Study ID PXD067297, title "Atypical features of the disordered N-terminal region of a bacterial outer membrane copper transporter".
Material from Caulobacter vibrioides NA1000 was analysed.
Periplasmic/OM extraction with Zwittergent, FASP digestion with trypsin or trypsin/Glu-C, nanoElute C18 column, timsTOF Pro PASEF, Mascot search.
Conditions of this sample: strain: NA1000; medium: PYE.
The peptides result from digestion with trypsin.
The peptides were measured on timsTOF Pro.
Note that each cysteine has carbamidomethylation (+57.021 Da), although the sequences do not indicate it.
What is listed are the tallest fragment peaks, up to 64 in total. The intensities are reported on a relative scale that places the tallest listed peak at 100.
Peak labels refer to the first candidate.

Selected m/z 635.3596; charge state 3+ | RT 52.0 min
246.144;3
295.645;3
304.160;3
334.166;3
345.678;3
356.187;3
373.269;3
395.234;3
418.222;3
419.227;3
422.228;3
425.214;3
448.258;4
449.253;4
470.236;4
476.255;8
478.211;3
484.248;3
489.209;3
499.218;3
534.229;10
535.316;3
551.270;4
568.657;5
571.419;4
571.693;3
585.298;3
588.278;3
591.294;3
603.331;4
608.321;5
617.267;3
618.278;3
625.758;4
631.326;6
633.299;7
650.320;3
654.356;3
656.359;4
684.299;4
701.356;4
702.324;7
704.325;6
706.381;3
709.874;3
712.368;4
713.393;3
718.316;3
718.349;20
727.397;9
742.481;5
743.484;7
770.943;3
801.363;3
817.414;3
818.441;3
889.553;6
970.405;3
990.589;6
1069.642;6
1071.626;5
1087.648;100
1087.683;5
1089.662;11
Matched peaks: 571.419 = y_5, 742.481 = y_7, 889.553 = y_8, 990.589 = y_9, 1087.648 = y_10, 419.227 = b_4, 476.255 = b_5, 718.349 = b_7, 817.414 = b_8, 1069.642 = y_10-H2O, 535.316 = y_10-H2O++, 448.258 = a_5
Interpretation: IAYAGNQVPTFGNLVLVK (prob. 0.90)
PTMs: none
Molecular formula: C89H142N22O24
Theoretical neutral mass: 1903.0567 Da
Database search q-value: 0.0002
Source protein: Cell division protein DipM (dipM, A0A0H3C9Q9)
Observed mass: 1903.057 Da
Specificity: one end was not made by the enzyme
Stretches of unproven order: I1-A4, N6-Q7, G12-N13, L14-K18